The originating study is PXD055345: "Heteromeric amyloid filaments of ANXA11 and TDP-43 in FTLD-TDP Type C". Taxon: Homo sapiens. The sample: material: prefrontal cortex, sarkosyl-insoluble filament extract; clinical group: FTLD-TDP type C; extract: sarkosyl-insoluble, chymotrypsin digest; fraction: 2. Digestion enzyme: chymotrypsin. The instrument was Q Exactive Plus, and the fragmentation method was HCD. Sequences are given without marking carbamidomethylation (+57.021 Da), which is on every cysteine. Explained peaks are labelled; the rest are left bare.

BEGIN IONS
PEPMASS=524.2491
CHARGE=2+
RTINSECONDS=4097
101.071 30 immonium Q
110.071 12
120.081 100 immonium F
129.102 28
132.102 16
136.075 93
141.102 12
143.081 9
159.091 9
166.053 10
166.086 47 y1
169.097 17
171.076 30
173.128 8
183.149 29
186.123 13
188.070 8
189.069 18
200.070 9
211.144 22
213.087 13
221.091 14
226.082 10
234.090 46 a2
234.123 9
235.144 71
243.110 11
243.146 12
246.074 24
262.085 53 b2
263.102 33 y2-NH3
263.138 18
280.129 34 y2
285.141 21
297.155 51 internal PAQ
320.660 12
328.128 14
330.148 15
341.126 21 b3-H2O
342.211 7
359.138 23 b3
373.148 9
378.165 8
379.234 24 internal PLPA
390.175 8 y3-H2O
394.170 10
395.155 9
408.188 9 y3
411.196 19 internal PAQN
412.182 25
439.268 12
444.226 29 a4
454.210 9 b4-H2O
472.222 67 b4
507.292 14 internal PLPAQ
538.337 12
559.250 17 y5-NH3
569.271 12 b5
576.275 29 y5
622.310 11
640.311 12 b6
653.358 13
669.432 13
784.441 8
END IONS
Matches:
  CTPLPAQNF (confident)
Modified residues: only the fixed ones
Molecular formula: C46H70N12O14S
Theoretical neutral mass: 1046.4855 Da
Backbone bonds with an ion: 7 of 8
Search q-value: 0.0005
Species: Homo sapiens
Precursor neutral mass: 1046.484 Da
Peptide ends: one end was not made by the enzyme